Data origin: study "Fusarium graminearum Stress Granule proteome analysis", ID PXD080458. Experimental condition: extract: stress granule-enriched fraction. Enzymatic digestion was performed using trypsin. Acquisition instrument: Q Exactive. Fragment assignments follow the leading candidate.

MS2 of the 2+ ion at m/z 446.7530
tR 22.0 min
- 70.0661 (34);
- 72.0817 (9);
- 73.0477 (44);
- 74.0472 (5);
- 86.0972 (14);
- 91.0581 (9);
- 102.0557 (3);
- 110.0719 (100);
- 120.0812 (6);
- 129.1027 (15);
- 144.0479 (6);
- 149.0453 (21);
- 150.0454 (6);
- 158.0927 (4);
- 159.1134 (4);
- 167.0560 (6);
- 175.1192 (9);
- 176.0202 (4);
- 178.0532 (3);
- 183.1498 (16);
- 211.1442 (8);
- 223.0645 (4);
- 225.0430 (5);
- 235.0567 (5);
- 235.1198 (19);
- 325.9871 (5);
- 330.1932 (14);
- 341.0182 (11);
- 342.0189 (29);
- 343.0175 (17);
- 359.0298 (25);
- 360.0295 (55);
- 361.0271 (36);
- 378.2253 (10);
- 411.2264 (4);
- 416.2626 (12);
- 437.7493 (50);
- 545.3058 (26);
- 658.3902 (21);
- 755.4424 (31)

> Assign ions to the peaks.
y1 +R: 175.12
y4 +ALG: 416.26
y5 +E: 545.31
y6 +L: 658.39
y7 +P: 755.44
y7++: 378.23
b2 +HP: 235.12
y1-NH3: 158.09
b3-H2O: 330.19
precursor-H2O++: 437.75
internal-PL-CO: 183.15
internal-PL: 211.14
internal-PLEA: 411.23
Imm-P: 70.07
Imm-L/I: 86.10
Imm-E: 102.06
Imm-H: 110.07

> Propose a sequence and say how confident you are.
#1 HPLEALGR - 99%

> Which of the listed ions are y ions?
y1, y4, y5, y6 and y7.

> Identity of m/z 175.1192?
m/z 175.1192 represents y1, namely the last residue (R), charge 1+.